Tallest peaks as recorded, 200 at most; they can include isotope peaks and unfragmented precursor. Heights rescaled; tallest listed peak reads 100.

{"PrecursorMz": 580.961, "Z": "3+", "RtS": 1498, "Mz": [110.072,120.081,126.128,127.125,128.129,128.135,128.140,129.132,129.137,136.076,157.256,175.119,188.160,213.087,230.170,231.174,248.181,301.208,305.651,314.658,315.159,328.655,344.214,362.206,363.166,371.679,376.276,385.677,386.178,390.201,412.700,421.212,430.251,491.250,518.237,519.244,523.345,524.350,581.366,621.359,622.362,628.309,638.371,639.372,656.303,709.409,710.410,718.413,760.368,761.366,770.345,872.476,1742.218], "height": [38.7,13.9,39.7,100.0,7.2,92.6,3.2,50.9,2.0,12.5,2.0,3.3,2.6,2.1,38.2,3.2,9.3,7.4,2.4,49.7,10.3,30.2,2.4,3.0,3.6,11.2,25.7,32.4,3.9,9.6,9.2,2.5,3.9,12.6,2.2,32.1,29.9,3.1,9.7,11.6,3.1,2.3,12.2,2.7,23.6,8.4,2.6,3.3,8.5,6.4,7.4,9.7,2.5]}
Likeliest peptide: [+229.1629]-C[+57.0215]EHNVYADFK[+229.1629], 0.99
Formula: C72[13C]8H119N17[15N]2O22S
Monoisotopic mass: 1739.8707 Da
Matched intensity: 79%
Taxon: Danio rerio
Precursor neutral mass: 1739.861 Da
Fragment ions:
* 110.072 = Imm-H
* 120.081 = Imm-F
* 126.128 = reporter ion
* 127.125 = reporter ion
* 128.129 = reporter ion
* 128.135 = reporter ion
* 128.140 = reporter ion
* 129.132 = reporter ion
* 129.137 = reporter ion
* 136.076 = Imm-Y
* 230.170 = tag ion
* 231.174 = tag ion 13C
* 328.655 = b3(2+)
* 362.206 = a1
* 376.276 = y1
* 385.677 = b4(2+)
* 386.178 = b4(2+) 13C
* 390.201 = b1
* 491.250 = a2
* 519.244 = b2
* 523.345 = y2
* 524.350 = y2 13C
* 628.309 = a3
* 638.371 = y3
* 639.372 = y3 13C
* 656.303 = b3
* 709.409 = y4
* 710.410 = y4 13C
* 770.345 = b4
* 872.476 = y5

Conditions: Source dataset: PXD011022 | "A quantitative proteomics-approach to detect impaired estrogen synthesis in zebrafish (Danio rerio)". The biological source of the sample is Danio rerio. Sample details: material: liver; time: 21 days exposure. Proteolysis: trypsin. The experiment used Q Exactive as its mass spectrometer.